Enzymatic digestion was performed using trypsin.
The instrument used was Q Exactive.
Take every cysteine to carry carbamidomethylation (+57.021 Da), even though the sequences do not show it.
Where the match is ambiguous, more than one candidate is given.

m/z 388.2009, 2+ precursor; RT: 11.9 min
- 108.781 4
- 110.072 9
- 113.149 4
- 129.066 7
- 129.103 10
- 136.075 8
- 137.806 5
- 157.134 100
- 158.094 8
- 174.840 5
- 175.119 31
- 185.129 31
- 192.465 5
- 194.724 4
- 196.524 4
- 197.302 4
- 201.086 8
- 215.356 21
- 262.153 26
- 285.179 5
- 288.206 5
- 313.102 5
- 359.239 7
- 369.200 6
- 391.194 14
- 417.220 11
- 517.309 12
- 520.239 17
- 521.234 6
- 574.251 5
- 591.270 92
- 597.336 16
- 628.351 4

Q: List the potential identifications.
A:
1) ALAEESR | 0.99

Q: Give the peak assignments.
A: y1 at 175.119, y2 at 262.153, y3 at 391.194, y4 at 520.239, y5 at 591.270, b2 at 185.129, y1-NH3 at 158.094, y5-NH3 at 574.251, a2 at 157.134, int. AE at 201.086

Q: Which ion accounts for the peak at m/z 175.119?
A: The ion y1 accounts for m/z 175.119: the last residue (R), charge 1+.